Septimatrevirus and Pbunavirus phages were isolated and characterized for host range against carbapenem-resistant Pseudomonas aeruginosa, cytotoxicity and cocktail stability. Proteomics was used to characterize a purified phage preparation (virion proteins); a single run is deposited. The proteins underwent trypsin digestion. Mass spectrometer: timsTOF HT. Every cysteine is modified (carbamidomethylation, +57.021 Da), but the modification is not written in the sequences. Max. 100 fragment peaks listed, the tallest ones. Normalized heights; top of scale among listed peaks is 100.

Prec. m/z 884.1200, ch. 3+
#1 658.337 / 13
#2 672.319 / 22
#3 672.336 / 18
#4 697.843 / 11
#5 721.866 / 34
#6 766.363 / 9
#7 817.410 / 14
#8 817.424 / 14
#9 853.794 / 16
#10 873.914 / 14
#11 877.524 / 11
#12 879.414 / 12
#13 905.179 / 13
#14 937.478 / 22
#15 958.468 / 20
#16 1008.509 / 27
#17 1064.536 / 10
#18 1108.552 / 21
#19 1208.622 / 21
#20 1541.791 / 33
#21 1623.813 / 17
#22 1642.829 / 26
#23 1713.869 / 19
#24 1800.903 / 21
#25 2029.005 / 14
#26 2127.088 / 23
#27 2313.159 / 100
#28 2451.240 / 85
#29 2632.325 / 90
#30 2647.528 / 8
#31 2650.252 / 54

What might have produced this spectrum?
SLHWQNPEITHVVTASDIANYVR
Match confidence: 99%

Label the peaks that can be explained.
937.478 is y8; 1008.509 is y9; 1208.622 is y11; 2127.088 is y19; 2313.159 is y20; 817.410 is y21+++; 766.363 is b6; 672.336 is b11++; 721.866 is b12++; 1541.791 is b13; 1642.829 is b14; 1713.869 is b15; 1800.903 is b16; 958.468 is b17++; 2029.005 is b18